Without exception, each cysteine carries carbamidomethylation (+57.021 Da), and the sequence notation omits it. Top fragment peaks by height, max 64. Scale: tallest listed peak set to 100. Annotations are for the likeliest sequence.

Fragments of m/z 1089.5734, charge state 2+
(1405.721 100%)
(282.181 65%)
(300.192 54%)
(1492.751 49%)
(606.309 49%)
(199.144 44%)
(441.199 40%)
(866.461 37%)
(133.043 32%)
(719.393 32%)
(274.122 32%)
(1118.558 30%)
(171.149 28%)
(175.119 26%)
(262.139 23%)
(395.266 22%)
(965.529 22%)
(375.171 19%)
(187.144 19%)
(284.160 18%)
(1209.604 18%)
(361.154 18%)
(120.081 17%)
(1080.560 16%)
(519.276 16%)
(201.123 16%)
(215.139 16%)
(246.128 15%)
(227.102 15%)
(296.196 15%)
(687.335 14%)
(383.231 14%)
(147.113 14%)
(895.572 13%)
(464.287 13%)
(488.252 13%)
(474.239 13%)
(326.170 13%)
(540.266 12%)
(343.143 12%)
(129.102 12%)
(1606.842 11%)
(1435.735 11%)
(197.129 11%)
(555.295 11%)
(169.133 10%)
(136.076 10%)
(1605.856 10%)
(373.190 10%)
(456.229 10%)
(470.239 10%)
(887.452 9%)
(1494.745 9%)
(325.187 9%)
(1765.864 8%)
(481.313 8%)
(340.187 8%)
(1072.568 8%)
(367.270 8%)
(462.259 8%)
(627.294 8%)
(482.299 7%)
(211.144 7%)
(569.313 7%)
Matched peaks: 120.081 imm. F, 129.102 y1-H2O, 133.043 imm. C(cam), 147.113 y1, 169.133 int(PV-CO), 171.149 a2, 187.144 int(TL-CO), 197.129 int(PV), 199.144 b2, 201.123 int(VT), 215.139 int(TL), 246.128 int(LC-CO), 262.139 y2, 274.122 int(LC), 282.181 b3-H2O, 284.160 int(SPV), 300.192 b3, 326.170 int(PVE), 343.143 int(CLS-H2O), 361.154 int(CLS), 375.171 int(TLC), 395.266 b4-H2O, 441.199 int(PVED), 462.259 y4, 474.239 int(VTLC), 488.252 int(TLCL), 519.276 y5, 540.266 int(PVEDV), 555.295 b5-H2O, 606.309 y6, 687.335 int(PVEDVF), 719.393 y7, 866.461 y8, 965.529 y9, 1080.560 y10, 1209.604 y11, 1405.721 y13, 1492.751 y14, 1765.864 y16
Rank 1: VVTLCLSPVEDVFLSGSLDK
Confidence in the match: 99%
Elemental formula: C97H160N22O32S; Error: +1.5 ppm; Explained intensity: 77%; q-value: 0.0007; Neutral mass: 2177.132 Da; Order taken from the database: C5-L6, P8-V9, S17-L18

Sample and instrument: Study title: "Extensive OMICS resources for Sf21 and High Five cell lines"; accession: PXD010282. The study covers Spodoptera frugiperda and Trichoplusia ni. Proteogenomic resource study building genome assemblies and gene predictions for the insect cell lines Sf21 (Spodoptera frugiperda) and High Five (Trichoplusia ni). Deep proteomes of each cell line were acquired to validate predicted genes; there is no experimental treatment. For digestion, trypsin was used. Where isotope peaks gave a fragment's charge, it was converted to its singly charged m/z.